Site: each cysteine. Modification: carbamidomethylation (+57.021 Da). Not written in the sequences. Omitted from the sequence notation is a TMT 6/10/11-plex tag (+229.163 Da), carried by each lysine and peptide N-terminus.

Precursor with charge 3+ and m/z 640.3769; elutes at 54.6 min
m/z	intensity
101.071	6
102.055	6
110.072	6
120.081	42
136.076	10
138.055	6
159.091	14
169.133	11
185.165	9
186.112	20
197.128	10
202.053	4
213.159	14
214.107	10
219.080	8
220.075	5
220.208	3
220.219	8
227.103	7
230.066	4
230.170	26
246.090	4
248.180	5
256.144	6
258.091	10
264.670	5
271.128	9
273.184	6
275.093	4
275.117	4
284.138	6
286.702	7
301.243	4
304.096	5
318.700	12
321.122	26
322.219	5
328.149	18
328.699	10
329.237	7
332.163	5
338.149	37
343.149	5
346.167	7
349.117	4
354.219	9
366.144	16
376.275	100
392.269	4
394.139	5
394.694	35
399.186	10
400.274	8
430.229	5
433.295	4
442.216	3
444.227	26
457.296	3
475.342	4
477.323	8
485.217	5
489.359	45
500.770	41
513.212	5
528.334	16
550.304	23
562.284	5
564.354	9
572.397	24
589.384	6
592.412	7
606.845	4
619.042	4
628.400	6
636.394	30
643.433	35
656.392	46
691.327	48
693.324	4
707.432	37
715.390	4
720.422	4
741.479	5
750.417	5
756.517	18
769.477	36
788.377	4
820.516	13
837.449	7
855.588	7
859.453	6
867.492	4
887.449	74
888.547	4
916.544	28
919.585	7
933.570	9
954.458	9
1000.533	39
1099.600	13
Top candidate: MSNEPVIVLAM(ox)LK (0.99)
Mods: oxidation on M11 | Molecular formula: C80[13C]8H153N17[15N]2O23S2 | Theoretical neutral mass: 1918.1037 Da | Error: +2.7 ppm | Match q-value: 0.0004 | Termini: one end was not made by the enzyme
Identified fragments:
| m/z | ion |
|---|---|
| 102.06 | imm(E) |
| 230.17 | intact tag |
| 286.70 | y3-CH4SO^2 |
| 318.70 | y3^2 |
| 322.22 | y4-CH4SO^2 |
| 332.16 | int. LAM(ox) |
| 354.22 | y4^2 |
| 376.28 | y1 |
| 430.23 | b2-H2O |
| 489.36 | y2 |
| 562.28 | b3 |
| 572.40 | y3-CH4SO |
| 619.04 | precursor-CH4SO^3 |
| 636.39 | y3 |
| 643.43 | y4-CH4SO |
| 691.33 | b4 |
| 707.43 | y4 |
| 756.52 | y5-CH4SO |
| 788.38 | b5 |
| 820.52 | y5 |
| 855.59 | y6-CH4SO |
| 859.45 | a6 |
| 887.45 | b6 |
| 919.59 | y6 |
| 1000.53 | b7 |
| 1099.60 | b8 |

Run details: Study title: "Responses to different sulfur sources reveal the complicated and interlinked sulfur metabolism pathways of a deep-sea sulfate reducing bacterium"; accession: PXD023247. Sample: Oceanidesulfovibrio marinus. The sample: run type: fraction series; strain: CS1; material: cells. The proteins had been digested by trypsin. The instrument was Q Exactive Plus, and the fragmentation method was HCD.